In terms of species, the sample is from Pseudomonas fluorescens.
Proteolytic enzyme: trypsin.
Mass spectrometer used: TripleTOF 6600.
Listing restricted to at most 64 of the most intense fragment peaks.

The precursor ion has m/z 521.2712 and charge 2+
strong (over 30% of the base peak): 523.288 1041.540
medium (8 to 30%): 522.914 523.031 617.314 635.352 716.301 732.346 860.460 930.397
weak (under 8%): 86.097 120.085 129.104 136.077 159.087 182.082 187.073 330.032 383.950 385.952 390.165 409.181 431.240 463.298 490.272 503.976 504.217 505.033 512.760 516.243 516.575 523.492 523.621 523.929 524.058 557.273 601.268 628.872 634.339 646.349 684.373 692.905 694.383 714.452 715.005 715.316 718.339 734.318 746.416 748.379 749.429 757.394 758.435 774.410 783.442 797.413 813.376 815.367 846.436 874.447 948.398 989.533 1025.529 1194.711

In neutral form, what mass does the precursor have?
First m/z − 1.00728, then × 2: 1040.528 Da.

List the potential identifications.
ILHVGDPQY, probability 0.95

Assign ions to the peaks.
86.10,imm. L/I
136.08,imm. Y
182.08,y1
390.17,y3-NH3
463.30,b4
504.22,y4-H2O
512.76,parent-NH3^2+
635.35,b6
815.37,y7
860.46,b8
1041.54,parent

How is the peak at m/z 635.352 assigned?
The peak at m/z 635.352 belongs to b6, i.e. the first 6 residues (ILHVGD), charge 1+.

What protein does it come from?
Pyruvate kinase (pyk, A0AAE2PZ98), residues 475 to 483.